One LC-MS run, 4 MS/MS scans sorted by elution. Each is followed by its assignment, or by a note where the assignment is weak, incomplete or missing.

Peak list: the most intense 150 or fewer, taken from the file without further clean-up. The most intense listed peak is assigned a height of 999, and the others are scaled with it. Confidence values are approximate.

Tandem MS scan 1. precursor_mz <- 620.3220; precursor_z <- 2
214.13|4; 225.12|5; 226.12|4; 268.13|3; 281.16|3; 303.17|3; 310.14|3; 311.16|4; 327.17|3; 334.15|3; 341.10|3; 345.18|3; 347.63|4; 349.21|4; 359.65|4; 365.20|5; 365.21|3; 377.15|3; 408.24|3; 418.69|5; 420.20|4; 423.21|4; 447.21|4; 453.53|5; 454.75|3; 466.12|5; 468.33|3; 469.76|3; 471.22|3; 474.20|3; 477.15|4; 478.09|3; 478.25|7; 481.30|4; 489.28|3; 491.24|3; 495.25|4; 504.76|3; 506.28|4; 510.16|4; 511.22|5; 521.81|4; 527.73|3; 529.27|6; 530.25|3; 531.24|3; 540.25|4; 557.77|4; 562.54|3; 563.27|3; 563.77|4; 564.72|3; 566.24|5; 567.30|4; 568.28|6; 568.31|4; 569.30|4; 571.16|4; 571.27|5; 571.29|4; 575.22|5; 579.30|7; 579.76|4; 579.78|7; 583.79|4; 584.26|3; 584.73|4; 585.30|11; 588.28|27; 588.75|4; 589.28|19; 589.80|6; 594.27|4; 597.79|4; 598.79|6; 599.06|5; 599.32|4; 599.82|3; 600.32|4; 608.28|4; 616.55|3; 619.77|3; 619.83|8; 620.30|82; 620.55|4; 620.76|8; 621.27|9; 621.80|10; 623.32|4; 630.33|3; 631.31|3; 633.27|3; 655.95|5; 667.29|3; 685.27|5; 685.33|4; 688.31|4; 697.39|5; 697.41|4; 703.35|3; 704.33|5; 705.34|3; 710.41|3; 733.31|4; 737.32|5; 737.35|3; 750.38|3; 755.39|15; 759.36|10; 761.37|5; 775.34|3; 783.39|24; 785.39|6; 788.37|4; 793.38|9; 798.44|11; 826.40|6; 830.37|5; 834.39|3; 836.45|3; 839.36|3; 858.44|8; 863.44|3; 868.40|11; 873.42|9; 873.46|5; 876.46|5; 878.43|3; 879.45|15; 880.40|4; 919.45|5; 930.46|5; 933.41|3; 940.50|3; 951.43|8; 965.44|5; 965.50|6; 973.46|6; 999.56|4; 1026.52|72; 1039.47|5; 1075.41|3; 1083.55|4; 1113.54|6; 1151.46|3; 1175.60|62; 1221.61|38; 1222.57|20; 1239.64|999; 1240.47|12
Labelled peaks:
585.30 → y5
759.36 → y6 +C[Propionamide]
858.44 → y7 +V
1026.52 → y9 +PA
214.13 → b2 +GR
481.30 → b5 +PAV
783.39 → b7 +C[Propionamide]Q
504.76 → b9++ +PQ
568.28 → y5-NH3
365.20 → b4-NH3
755.39 → a7
1239.64 → p
Possible identities:
- GRPAVC[Propionamide]QPQGR, fairly confident

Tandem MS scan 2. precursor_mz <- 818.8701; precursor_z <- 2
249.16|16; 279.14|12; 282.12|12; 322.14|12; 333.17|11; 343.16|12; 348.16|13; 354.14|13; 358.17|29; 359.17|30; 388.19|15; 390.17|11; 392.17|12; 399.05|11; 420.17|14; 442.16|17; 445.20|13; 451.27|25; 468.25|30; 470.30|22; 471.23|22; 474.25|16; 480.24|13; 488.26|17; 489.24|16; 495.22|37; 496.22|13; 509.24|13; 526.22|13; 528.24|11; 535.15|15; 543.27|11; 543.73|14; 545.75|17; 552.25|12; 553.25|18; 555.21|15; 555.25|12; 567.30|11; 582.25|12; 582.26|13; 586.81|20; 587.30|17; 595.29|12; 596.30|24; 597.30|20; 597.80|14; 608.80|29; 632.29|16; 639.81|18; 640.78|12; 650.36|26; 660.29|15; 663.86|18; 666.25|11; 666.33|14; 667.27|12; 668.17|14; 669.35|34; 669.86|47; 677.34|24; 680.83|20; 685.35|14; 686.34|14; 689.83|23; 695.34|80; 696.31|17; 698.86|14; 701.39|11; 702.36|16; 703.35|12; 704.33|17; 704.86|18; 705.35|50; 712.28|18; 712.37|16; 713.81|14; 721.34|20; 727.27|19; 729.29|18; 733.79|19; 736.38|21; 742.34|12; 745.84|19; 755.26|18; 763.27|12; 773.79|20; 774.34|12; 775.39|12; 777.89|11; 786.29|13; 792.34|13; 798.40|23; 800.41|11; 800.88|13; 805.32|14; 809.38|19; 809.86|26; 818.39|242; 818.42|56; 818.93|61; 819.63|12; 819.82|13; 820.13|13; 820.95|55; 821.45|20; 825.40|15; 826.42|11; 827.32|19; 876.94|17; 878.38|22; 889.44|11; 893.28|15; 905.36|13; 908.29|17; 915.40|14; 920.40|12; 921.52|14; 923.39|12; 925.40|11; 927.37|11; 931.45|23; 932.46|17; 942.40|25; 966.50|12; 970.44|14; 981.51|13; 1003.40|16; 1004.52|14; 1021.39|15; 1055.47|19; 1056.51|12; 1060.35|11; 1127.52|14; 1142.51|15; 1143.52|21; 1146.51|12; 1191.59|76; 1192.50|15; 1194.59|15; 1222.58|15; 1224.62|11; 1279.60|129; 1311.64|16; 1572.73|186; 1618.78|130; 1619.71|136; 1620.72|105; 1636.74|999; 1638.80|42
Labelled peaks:
942.40 → y7
1055.47 → y8 +L
528.24 → y8++
1142.51 → y9 +S
1279.60 → y10 +H
358.17 → b3 +DLE
495.22 → b4 +H
582.25 → b5 +S
695.34 → b6 +L
970.44 → b8 +QM[Oxidation]
696.31 → y11-NH3++
677.34 → b6-H2O
809.86 → p-H2O++
1636.74 → p
496.22 → b4 isotope
1143.52 → y9 isotope
Possible identities:
- DLEHSLQM[Oxidation]EAYER, fairly confident

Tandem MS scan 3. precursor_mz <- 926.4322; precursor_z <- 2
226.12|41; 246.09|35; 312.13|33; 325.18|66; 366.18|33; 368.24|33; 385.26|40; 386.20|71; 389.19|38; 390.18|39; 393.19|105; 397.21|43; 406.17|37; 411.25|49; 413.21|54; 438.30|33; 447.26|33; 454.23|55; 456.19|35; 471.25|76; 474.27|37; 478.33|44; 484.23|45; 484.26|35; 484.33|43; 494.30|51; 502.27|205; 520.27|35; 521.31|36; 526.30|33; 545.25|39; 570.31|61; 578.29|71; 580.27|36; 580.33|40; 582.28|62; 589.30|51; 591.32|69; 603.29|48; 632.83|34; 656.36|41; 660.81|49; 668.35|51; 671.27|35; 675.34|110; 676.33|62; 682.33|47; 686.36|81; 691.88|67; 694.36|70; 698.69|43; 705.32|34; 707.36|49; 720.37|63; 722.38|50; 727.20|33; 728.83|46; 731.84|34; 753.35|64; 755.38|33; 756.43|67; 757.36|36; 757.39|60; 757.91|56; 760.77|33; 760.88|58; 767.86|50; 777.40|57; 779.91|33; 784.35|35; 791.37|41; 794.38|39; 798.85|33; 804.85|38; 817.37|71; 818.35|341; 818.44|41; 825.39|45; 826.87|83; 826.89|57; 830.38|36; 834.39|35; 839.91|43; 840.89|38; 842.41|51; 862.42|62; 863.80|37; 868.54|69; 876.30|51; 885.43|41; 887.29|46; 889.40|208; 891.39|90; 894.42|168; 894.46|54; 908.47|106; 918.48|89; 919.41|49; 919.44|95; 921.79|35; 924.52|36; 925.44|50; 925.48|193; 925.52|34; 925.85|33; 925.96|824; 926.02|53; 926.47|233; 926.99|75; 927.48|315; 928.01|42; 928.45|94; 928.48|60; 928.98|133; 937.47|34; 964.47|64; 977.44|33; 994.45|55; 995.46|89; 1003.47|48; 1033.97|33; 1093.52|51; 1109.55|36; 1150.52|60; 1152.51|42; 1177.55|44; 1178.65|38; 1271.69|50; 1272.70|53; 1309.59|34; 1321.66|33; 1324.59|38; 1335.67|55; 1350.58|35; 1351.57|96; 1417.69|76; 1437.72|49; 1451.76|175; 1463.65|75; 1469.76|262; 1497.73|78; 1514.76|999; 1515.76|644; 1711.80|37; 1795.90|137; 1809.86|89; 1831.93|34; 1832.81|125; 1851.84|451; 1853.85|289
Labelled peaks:
393.19 → y3 +M[Oxidation]AR
671.27 → y5 +YD
818.35 → y6 +F
889.40 → y7 +A
1350.58 → y11
1463.65 → y12 +L
389.19 → b4
502.27 → b5 +L
589.30 → b6 +S
825.39 → y7-CH4SO
817.37 → y14-H2O++
484.26 → b5-H2O
1851.84 → p
Possible identities:
- TVGMLSNM[Oxidation]IAFYDM[Oxidation]AR, fairly confident

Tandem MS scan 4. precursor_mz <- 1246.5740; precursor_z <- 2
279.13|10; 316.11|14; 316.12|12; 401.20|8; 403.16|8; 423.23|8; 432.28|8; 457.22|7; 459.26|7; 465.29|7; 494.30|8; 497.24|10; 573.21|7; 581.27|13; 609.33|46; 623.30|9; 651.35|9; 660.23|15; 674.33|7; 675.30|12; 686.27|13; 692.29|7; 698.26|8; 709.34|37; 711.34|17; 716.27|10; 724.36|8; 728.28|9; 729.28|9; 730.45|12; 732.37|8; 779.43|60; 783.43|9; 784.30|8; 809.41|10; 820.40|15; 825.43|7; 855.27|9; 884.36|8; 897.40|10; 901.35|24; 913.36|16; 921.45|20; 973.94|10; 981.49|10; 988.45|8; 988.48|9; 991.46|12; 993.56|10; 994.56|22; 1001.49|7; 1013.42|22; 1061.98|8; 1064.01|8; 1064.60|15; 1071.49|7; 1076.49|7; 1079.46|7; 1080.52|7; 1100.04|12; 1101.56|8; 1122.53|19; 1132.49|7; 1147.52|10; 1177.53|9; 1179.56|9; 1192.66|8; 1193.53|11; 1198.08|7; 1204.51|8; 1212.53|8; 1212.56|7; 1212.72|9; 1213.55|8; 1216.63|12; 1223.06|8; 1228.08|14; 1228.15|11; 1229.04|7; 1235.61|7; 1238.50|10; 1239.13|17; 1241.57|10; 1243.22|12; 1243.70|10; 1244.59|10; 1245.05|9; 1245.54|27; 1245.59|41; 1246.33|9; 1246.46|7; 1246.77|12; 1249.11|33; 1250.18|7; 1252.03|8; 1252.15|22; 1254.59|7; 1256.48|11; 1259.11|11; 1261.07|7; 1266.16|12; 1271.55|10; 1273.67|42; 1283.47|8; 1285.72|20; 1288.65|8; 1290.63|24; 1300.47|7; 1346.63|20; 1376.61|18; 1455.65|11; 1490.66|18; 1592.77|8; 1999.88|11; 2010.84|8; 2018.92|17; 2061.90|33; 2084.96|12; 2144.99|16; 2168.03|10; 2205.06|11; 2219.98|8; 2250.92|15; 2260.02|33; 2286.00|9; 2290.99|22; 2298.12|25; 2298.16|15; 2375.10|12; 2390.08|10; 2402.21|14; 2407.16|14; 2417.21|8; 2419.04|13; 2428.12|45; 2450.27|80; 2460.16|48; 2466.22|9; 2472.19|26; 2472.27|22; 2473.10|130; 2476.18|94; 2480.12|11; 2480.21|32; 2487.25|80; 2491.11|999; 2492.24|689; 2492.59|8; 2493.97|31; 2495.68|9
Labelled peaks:
494.30 → y4
609.33 → y5 +D
779.43 → y7 +GI
993.56 → y9 +TI
1064.60 → y10 +A
1192.66 → y11 +Q
573.21 → b4
660.23 → b5 +S
1300.47 → b10
1283.47 → b10-NH3
Possible identities:
- FM[Oxidation]YDSFDNTYQATIGIDFLSK, tentative

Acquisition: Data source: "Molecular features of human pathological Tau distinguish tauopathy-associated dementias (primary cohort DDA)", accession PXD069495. The material is from Homo sapiens. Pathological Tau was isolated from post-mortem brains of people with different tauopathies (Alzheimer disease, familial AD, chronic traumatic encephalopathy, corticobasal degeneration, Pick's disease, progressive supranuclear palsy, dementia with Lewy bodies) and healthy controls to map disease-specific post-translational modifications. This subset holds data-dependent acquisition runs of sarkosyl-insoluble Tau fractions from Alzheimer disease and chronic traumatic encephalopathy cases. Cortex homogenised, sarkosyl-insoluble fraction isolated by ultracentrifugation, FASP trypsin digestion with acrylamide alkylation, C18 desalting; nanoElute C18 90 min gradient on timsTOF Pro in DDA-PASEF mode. Sample conditions: material: cerebral cortex; clinical group: chronic traumatic encephalopathy; extract: sarkosyl-insoluble fraction. For digestion, trypsin was used. Measured on timsTOF Pro.